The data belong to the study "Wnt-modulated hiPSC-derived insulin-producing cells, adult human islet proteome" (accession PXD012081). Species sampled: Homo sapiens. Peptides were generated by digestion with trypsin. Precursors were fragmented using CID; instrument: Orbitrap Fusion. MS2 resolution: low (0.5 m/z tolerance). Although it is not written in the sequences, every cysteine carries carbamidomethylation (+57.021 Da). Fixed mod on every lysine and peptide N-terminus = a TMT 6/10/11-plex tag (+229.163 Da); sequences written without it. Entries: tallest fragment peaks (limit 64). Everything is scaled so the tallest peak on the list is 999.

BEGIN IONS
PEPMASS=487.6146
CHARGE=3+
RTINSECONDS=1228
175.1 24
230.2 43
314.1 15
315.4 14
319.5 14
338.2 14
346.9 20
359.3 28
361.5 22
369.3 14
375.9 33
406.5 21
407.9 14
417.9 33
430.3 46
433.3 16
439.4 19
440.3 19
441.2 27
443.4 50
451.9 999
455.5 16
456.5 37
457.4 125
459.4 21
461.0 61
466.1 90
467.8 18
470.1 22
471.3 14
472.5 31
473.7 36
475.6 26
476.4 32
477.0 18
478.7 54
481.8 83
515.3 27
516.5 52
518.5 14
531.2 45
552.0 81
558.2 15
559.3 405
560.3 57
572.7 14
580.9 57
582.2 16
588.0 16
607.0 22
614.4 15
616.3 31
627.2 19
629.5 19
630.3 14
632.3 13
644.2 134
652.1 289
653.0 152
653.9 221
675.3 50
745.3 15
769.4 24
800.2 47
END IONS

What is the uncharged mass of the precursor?
Evaluating 3 × (m/z − 1.00728) gives 1459.822 Da.

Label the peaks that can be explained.
  175.1 y1 +R
  451.9 y5++
  516.5 y6++ +E
  552.0 y7++ +A
  359.3 b1 +E
  430.3 b2 +A
  559.3 b3 +E
  769.4 b5 +PL
  644.2 b7++ +CK
  531.2 a3
  481.8 prec-H2O+++
  560.3 b3 iso1

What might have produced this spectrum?
EAEPLCKR, probability 0.90